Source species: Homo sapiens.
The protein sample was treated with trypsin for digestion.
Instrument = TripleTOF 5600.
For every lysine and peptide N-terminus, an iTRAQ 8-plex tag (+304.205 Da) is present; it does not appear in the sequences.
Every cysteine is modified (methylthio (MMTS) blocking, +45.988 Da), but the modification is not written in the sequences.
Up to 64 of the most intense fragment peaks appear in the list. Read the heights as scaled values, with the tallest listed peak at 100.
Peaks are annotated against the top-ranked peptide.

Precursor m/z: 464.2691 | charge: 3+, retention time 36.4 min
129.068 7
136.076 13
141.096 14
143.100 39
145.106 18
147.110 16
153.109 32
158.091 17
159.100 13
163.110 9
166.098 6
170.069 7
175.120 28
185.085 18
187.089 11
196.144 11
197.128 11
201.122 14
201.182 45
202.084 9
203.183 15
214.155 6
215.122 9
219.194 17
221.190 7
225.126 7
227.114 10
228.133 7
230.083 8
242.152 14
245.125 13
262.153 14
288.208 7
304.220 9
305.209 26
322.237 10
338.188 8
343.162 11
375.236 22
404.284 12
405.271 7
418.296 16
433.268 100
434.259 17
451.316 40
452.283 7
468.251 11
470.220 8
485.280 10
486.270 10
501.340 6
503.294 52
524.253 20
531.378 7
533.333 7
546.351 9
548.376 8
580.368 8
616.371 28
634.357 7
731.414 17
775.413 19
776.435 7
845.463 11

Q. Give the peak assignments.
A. y1-NH3 at 158.091 | y1 at 175.120 | y2-NH3 at 245.125 | y2 at 262.153 | internal IND at 343.162 | y3 at 375.236 | a1 at 405.271 | b1 at 433.268 | y4-H2O at 485.280 | y4-NH3 at 486.270 | y4 at 503.294 | b2 at 546.351 | y5 at 616.371 | y6 at 731.414 | b4 at 775.413 | y7 at 845.463

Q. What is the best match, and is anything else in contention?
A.
- QINDIQLSR | 0.99

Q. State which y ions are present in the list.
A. y1, y2, y3, y4, y5, y6 and y7.

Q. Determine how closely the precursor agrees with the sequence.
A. Since the calculated m/z is 464.2700, the error works out to -2.0 ppm.